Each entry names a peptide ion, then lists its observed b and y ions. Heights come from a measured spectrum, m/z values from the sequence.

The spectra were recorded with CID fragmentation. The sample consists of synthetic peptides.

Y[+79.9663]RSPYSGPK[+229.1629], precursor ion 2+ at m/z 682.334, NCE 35
376.276 / 270 y1
390.726 / 50 y5++
400.138 / 280 b2
417.663 / 10 b6++
439.253 / 140 y6++
446.173 / 40 b7++
473.328 / 560 y2
482.769 / 90 y7++
487.170 / 250 b3
494.700 / 20 b8++
530.350 / 690 y3
560.819 / 140 y8++
584.223 / 70 b4
617.382 / 740 y4
747.286 / 260 b5
780.445 / 200 y5
834.318 / 90 b6
877.498 / 1000 y6
891.340 / 370 b7
964.530 / 420 y7
988.392 / 80 b8

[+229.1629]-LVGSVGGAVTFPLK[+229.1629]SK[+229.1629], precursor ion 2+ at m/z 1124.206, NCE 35
343.254 / 80 b1
376.276 / 90 y1
442.323 / 110 b2
463.308 / 70 y2
499.344 / 80 b3
586.376 / 260 b4
685.445 / 190 b5
689.447 / 30 y8++
724.966 / 130 y9++
742.466 / 120 b6
753.476 / 30 y10++
781.987 / 50 y11++
799.488 / 250 b7
820.566 / 330 y3
831.521 / 80 y12++
870.525 / 420 b8
875.037 / 50 y13++
893.056 / 190 b14++
903.548 / 100 y14++
933.650 / 210 y4
936.572 / 90 b15++
953.082 / 130 y15++
969.593 / 390 b9
1030.703 / 1000 y5
1070.641 / 250 b10
1177.771 / 320 y6
1217.709 / 130 b11
1278.819 / 480 y7
1314.762 / 40 b12
1377.887 / 240 y8
1427.846 / 50 b13
1448.924 / 190 y9
1505.946 / 120 y10
1562.967 / 400 y11
1662.035 / 140 y12
1749.068 / 50 y13
1785.104 / 60 b14
1806.089 / 190 y14
1872.136 / 50 b15
1905.157 / 90 y15

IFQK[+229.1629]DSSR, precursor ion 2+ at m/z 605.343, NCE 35
175.119 / 40 y1
261.160 / 20 b2
262.151 / 30 y2
349.183 / 880 y3
411.238 / 40 y5++
431.255 / 20 b5++
464.210 / 40 y4
474.771 / 30 b6++
475.267 / 90 y6++
518.287 / 30 b7++
548.801 / 250 y7++
746.476 / 70 b4
821.468 / 40 y5
861.503 / 1000 b5
948.535 / 50 b6
949.526 / 50 y6
1035.567 / 110 b7

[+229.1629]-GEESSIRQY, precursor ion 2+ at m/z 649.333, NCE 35
287.192 / 46 b1
310.140 / 15 y2
416.234 / 215 b2
466.241 / 46 y3
494.767 / 1000 b7++
545.277 / 415 b3
558.796 / 323 b8++
579.325 / 62 y4
632.309 / 123 b4
666.357 / 46 y5
719.341 / 461 b5
753.389 / 431 y6
832.425 / 354 b6
882.432 / 246 y7
988.526 / 46 b7
1011.474 / 62 y8

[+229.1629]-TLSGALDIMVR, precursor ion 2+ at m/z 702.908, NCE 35
331.218 / 100 b1
405.228 / 20 y3
444.302 / 100 b2
518.312 / 970 y4
531.334 / 110 b3
588.355 / 50 b4
633.339 / 30 y5
659.393 / 130 b5
746.423 / 30 y6
772.477 / 80 b6
817.460 / 30 y7
874.482 / 110 y8
887.504 / 1000 b7
961.514 / 170 y9
1000.588 / 120 b8
1074.598 / 110 y10
1131.628 / 110 b9
1230.697 / 80 b10

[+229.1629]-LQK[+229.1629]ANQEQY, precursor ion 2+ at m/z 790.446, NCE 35
310.140 / 10 y2
343.254 / 50 b1
450.308 / 30 b4++
471.313 / 40 b2
507.329 / 50 b5++
571.358 / 120 b6++
635.880 / 710 b7++
699.909 / 1000 b8++
828.571 / 50 b3
899.608 / 50 b4
1013.651 / 50 b5
1109.579 / 50 y7
1141.709 / 40 b6
1237.637 / 60 y8
1270.752 / 50 b7

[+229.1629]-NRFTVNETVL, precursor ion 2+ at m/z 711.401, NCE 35
231.170 / 10 y2
424.253 / 10 b5++
481.274 / 40 b6++
500.314 / 90 b2
545.796 / 210 b7++
575.304 / 40 y5
596.320 / 1000 b8++
645.854 / 970 b9++
647.383 / 170 b3
748.430 / 10 b4
847.499 / 40 b5
961.542 / 20 b6
1090.584 / 50 b7
1191.632 / 60 b8

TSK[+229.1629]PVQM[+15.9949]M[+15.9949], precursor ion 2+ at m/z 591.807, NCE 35
313.089 / 160 y2
441.147 / 120 y3
497.767 / 280 y6++
509.284 / 340 b7++
540.216 / 10 y4
541.283 / 20 y7++
546.345 / 1000 b3
637.268 / 850 y5
742.466 / 270 b5
870.525 / 250 b6
1017.560 / 50 b7

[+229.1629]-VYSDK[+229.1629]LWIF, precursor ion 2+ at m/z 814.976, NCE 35
329.239 / 90 b1
492.302 / 50 b2
525.813 / 10 y6++
526.313 / 170 b5++
569.329 / 130 y7++
578.334 / 10 y4
579.334 / 30 b3
582.855 / 520 b6++
650.861 / 60 y8++
675.895 / 1000 b7++
694.361 / 420 b4
732.437 / 850 b8++
935.592 / 320 y5
1050.619 / 30 y6
1051.619 / 30 b5
1137.651 / 60 y7
1164.703 / 40 b6
1300.714 / 150 y8
1350.782 / 10 b7